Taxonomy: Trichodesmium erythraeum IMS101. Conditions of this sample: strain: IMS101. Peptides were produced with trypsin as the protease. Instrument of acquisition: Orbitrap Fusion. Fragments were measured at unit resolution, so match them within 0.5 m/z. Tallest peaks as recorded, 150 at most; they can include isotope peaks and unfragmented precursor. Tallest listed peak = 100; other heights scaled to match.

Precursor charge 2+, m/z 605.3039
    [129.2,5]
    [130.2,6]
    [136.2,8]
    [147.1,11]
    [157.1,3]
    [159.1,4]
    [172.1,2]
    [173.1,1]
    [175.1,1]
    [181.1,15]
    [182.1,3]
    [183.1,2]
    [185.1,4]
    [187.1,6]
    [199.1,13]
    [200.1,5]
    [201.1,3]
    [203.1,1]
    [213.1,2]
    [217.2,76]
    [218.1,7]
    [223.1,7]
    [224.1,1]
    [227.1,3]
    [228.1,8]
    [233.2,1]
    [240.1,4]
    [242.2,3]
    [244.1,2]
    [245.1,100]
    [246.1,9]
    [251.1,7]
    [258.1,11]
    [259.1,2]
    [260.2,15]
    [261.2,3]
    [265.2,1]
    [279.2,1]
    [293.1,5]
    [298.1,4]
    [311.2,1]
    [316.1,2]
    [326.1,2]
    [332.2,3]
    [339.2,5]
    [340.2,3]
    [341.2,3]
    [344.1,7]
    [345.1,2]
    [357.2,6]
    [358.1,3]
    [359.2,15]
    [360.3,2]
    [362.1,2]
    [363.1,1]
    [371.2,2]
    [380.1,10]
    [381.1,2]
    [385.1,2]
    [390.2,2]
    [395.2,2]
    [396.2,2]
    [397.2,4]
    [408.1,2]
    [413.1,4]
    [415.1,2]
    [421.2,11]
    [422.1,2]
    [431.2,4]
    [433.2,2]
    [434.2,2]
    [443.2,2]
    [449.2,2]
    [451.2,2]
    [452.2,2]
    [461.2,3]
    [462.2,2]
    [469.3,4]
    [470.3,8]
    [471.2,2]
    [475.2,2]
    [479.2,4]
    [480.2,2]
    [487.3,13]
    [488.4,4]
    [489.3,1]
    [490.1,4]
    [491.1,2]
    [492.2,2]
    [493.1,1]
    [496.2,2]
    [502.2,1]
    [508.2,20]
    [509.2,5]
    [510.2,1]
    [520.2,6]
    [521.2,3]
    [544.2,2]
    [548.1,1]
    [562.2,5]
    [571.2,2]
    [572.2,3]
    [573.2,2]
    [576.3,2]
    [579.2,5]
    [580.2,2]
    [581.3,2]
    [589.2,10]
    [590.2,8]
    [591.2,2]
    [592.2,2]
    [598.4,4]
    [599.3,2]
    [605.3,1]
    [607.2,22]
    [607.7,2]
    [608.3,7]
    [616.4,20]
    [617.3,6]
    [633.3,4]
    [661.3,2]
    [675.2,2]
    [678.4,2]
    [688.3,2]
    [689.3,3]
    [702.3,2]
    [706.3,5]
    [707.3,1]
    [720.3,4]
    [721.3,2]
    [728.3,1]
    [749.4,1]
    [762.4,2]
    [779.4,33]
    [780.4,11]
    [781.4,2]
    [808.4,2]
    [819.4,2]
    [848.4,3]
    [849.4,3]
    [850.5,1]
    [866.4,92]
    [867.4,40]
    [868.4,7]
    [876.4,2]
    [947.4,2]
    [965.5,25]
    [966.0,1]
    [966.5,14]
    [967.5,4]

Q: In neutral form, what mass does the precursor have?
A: The value is 1208.593 Da, the product of (m/z − 1.00728) and 2.

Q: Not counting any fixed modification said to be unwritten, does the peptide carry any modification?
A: No, none.

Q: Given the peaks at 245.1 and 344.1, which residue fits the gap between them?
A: Gap 99.0: valine (V), residue mass 99.1.

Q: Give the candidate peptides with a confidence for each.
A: DEVSYEQVLK
Confidence: 0.99

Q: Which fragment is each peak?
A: b2 245.1, y7 866.4, a2 217.2, y7+i 867.4, y6 779.4, y8 965.5, y5 616.4, y3 359.2, y2 260.2, y4 487.3, y1 147.1, y6+i 780.4, immonium Y 136.2, y4-NH3 470.3, b3 344.1, y5+i 617.3, y4-H2O 469.3, b4-H2O 413.1, y5-H2O 598.4, y4+i 488.4, b4 431.2, y7-H2O 848.4, y2-H2O 242.2, y3-H2O 341.2, b2-H2O 227.1, b3-H2O 326.1, y4-NH3+i 471.2, b5-H2O 576.3, y3+i 360.3